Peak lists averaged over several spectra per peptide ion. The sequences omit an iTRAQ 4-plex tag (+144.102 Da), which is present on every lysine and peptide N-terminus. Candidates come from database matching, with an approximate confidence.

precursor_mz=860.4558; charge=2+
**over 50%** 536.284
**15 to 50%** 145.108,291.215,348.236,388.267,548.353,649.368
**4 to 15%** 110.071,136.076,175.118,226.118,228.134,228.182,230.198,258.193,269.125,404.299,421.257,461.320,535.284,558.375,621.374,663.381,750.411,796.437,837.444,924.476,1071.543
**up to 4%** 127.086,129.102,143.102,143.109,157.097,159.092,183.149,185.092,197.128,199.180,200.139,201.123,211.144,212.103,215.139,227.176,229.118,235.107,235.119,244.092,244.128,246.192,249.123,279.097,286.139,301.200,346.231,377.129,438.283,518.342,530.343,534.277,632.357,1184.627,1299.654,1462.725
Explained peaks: 291.215 [y1], 348.236 [y2], 461.320 [y3], 548.353 [y4], 663.381 [y5], 750.411 [y6], 837.444 [y7], 924.476 [y8], 1071.543 [y9], 1184.627 [y10], 1299.654 [y11], 1462.725 [y12], 258.193 [b1], 421.257 [b2], 536.284 [b3], 649.368 [b4], 796.437 [b5], 530.343 [y4-H2O], 230.198 [a1], 621.374 [a4], 201.123 [internal SI], 229.118 [internal DI], 235.107 [internal FS], 279.097 [internal YD], 377.129 [internal SSSD], 136.076 [immonium Y], 145.108 [cleaved tag]
Suggested sequence: LYDIFSSSDSIGK
ID confidence: very strong
Matched intensity: 73%; Order not fixed by the main ion series: none

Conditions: The sample was sourced from Plasmodium falciparum. Fragmentation technique: HCD.